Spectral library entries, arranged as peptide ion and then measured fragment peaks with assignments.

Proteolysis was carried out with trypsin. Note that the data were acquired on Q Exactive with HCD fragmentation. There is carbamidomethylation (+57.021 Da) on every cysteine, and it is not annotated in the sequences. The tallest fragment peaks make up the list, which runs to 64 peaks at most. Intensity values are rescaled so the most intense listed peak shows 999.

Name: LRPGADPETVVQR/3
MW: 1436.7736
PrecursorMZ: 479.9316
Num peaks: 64
101.071 123 imm. Q
102.055 117 imm. E
120.081 246
127.087 532 b2-NH3++
129.102 583
130.086 152
136.076 240
147.113 355
157.097 98
159.112 234
173.128 236
175.119 425 y1
185.165 151
187.107 157
193.097 116
201.122 191
214.154 103
219.112 135
226.154 295
227.102 147
242.149 102
253.166 155 b2-NH3
257.160 99
258.145 156
270.191 112 b2
276.155 95
283.111 275
303.177 166 y2
311.105 104
341.144 136 internal PGAD
389.239 112
402.246 364 y3
405.725 254 y7-H2O++
410.717 110
414.732 109 y7++
416.260 121
420.219 119
427.240 113
438.235 146
446.743 136
447.243 999
470.729 173
501.316 191 y4
513.314 231
517.306 107
535.245 116
559.342 131
602.366 462 y5
610.331 790 b6
646.379 237
647.378 443
660.358 105
674.341 135
705.370 529
713.394 138 y6-H2O
715.390 130
717.324 155
731.396 123 y6
734.335 101
735.340 131
804.439 165
810.441 168 y7-H2O
820.429 191
836.420 128 b8
Confidence: very strong

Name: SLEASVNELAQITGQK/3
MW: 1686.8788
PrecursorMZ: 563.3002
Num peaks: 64
120.081 483
129.102 235 y1-H2O
130.086 97 y1-NH3
136.076 248
143.118 209
147.113 158 y1
157.134 124 internal LA-CO
173.128 999 a2
175.119 195
183.149 144
185.128 93 internal LA
199.180 109
200.103 126 internal AQ
201.086 90 internal EA
201.123 592 b2
213.087 130
215.139 127 internal IT
221.128 85
227.175 88
229.118 188
235.107 98
240.134 109
243.132 80
244.093 152 internal NE
256.201 253
258.143 79 y2-NH3
270.108 105
284.197 171
303.177 85
326.171 81
330.167 135 b3
332.193 231 y3
342.203 92
385.134 80
401.204 82 b4
433.241 411 y4
434.238 92
489.756 183
503.255 109
540.249 92
546.325 307 y5
547.320 109
569.292 108 b6-H2O
599.978 95
604.308 85
612.262 92
649.825 143
650.327 180
657.359 187 y6-NH3
674.383 335 y6
714.374 97
728.394 96 y7-NH3
738.402 107
745.420 754 y7
746.414 363
747.427 90
774.412 112
787.384 117
812.372 102 b8-H2O
830.385 204 b8
858.503 186 y8
881.451 98
987.550 81 y9
1101.592 133 y10
Confidence: very strong

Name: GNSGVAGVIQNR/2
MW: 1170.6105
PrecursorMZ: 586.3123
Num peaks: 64
84.081 12
84.159 51
86.097 46 imm. L/I
96.818 49
127.050 37
129.102 36 internal GV-CO
136.075 16
143.118 28
155.045 35 b2-NH3
157.097 16 internal GV
172.072 143 b2
175.119 38 y1
198.123 15
226.118 70 internal SGV-H2O
228.134 11 internal GVA
241.092 15 b3-H2O
242.076 14 b3-NH3
244.129 74 internal SGV
253.092 16
259.103 84 b3
271.104 37
280.103 40
281.087 57
283.140 12
289.162 43 y2
298.114 80 b4-H2O
299.097 179 b4-NH3
313.149 31
315.164 12 internal SGVA
316.125 52 b4
352.160 30
353.145 42
369.185 51
370.132 12
370.172 104
380.156 40
387.199 85 a5
397.182 70 b5-H2O
398.168 99 b5-NH3
415.192 58 b5
417.220 144 y3
424.183 15
441.206 56
451.191 13
458.236 26 a6
468.220 40 b6-H2O
469.202 84 b6-NH3
486.230 35 b6
491.773 29 y10-H2O++
526.226 17 b7-NH3
530.304 263 y4
568.787 12
577.801 12 precursor-NH3++
624.311 29 b8-H2O
625.292 29 b8-NH3
629.372 90 y5
669.368 12 y6-NH3
686.393 686 y6
740.408 14 y7-NH3
757.431 999 y7
856.499 105 y8
857.492 17
913.518 145 y9
1000.550 79 y10
Confidence: very strong